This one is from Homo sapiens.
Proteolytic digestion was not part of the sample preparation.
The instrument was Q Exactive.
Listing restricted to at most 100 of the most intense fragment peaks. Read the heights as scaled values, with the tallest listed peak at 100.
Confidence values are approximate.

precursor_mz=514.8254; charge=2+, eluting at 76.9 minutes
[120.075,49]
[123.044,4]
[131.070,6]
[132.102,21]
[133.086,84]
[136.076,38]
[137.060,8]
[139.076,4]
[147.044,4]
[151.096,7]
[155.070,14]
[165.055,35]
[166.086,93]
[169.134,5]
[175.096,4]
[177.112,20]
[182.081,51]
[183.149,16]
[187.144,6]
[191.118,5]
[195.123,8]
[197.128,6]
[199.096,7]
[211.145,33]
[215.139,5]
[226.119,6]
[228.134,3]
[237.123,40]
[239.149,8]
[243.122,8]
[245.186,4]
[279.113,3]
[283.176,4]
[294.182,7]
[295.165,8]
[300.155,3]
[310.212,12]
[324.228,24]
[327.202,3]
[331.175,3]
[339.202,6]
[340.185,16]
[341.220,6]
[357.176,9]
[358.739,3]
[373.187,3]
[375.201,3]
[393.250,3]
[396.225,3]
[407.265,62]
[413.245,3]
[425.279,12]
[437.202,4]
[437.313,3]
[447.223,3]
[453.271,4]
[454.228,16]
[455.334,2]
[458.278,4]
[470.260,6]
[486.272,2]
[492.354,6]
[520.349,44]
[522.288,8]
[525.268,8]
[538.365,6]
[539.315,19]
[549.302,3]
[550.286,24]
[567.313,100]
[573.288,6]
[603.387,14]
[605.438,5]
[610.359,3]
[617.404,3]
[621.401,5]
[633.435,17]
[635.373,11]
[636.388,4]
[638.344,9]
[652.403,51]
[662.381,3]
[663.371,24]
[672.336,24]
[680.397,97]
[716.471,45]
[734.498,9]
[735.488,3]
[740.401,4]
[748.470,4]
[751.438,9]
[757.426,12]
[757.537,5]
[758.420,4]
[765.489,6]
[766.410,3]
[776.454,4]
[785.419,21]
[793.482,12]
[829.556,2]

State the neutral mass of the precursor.
From (m/z − 1.00728) × 2 we get 1027.636 Da.

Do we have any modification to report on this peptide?
No.

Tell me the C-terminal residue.
That is tyrosine (Y).

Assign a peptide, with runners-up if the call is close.
LPVPLLTIY, probability 99%

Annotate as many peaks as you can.
mz,ion
182.081,y1
295.165,y2
211.145,b2
310.212,b3
407.265,b4
520.349,b5
633.435,b6
716.471,b7-H2O
829.556,b8-H2O
183.149,a2
492.354,a5
605.438,a6
294.182,int. PVP
324.228,int. PLL
425.279,int. PLLT
621.401,int. PVPLLT
136.076,Imm-Y

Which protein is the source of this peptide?
Very-long-chain 3-oxoacyl-CoA reductase (HSD17B12, Q53GQ0), residues 194 to 202.

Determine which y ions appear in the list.
y1 and y2.

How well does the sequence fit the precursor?
We calculate m/z 514.8232, so the error is +4.3 ppm.

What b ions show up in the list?
b2, b3, b4, b5 and b6.